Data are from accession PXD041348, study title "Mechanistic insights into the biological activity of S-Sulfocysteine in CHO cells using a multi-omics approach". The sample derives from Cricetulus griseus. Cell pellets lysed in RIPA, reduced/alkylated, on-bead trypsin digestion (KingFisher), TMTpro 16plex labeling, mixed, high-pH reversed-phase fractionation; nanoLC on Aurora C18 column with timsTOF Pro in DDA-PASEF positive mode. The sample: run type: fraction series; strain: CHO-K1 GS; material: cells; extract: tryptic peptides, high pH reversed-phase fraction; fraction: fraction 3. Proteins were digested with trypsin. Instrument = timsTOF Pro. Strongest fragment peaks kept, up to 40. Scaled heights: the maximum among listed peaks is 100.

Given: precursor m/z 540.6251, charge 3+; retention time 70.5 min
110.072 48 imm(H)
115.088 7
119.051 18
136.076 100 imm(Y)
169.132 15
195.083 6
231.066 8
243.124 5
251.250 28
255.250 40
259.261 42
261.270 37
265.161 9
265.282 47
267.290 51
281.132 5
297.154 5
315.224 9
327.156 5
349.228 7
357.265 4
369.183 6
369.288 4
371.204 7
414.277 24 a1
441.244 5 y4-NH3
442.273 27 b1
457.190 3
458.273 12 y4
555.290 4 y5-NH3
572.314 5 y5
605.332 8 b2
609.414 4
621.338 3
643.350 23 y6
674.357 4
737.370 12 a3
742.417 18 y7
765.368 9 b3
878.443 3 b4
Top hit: [TMTpro]-HYC[Carbamidomethyl]IVANPVSR [very strong, 99%]
PTMs: a TMTpro tag on the N-terminus and carbamidomethylation on C3; Elemental formula: C65[13C]7H115N19[15N]2O19S; Calculated mass: 1618.8574 Da; Error: -2.4 ppm; Matched intensity: 44%; Backbone bonds with an ion: 7 of 10; Residues the ladder does not order: P8-R11